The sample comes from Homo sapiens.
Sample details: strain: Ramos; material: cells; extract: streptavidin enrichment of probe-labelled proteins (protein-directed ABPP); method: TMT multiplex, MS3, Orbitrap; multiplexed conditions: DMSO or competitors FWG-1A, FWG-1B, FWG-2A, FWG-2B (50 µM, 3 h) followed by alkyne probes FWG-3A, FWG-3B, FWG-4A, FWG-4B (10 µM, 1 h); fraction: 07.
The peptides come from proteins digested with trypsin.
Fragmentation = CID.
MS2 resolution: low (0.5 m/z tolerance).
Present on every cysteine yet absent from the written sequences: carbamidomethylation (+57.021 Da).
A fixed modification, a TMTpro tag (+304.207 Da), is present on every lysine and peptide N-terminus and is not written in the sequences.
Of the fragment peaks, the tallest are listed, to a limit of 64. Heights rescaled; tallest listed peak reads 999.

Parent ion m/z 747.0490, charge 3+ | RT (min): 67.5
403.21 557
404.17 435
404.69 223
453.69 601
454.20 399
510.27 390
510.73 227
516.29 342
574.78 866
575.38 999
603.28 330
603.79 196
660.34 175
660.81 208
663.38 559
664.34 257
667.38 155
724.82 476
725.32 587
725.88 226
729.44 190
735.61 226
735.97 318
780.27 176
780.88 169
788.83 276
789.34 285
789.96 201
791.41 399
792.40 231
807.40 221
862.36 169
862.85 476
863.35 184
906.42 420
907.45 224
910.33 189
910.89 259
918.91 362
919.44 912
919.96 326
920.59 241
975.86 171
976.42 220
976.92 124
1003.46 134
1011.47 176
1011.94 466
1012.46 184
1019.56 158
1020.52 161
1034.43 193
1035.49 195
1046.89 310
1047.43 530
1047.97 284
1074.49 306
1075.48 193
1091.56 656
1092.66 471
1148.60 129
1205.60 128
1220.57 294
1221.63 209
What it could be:
#1 AECVQSLLELGMDSNLR | 0.90
Mass error: -2.6 ppm | Matched intensity: 18% | Protein: Ankyrin repeat domain-containing protein 55 (ANKRD55, Q3KP44) | Taxon: Homo sapiens | Stretches of unproven order: A1-L7, G11-S14, L16-R17
Peak identities:
403.21 557 unknown
404.17 435 unknown
404.69 223 unknown
453.69 601 y8(2+)
454.20 399 unknown
510.27 390 unknown
510.73 227 unknown
516.29 342 unknown
574.78 866 y10(2+)
575.38 999 unknown
603.28 330 b8(2+)
603.79 196 unknown
660.34 175 unknown
660.81 208 unknown
663.38 559 unknown
664.34 257 unknown
667.38 155 unknown
724.82 476 b10(2+)
725.32 587 unknown
725.88 226 unknown
729.44 190 unknown
735.61 226 unknown
735.97 318 unknown
780.27 176 unknown
780.88 169 unknown
788.83 276 unknown
789.34 285 unknown
789.96 201 unknown
791.41 399 unknown
792.40 231 unknown
807.40 221 unknown
862.36 169 unknown
862.85 476 unknown
863.35 184 unknown
906.42 420 unknown
907.45 224 unknown
910.33 189 unknown
910.89 259 unknown
918.91 362 unknown
919.44 912 b14(2+)
919.96 326 unknown
920.59 241 unknown
975.86 171 unknown
976.42 220 b15(2+)
976.92 124 unknown
1003.46 134 unknown
1011.47 176 unknown
1011.94 466 unknown
1012.46 184 unknown
1019.56 158 unknown
1020.52 161 unknown
1034.43 193 y9
1035.49 195 unknown
1046.89 310 unknown
1047.43 530 unknown
1047.97 284 unknown
1074.49 306 unknown
1075.48 193 unknown
1091.56 656 unknown
1092.66 471 unknown
1148.60 129 unknown
1205.60 128 b8
1220.57 294 unknown
1221.63 209 unknown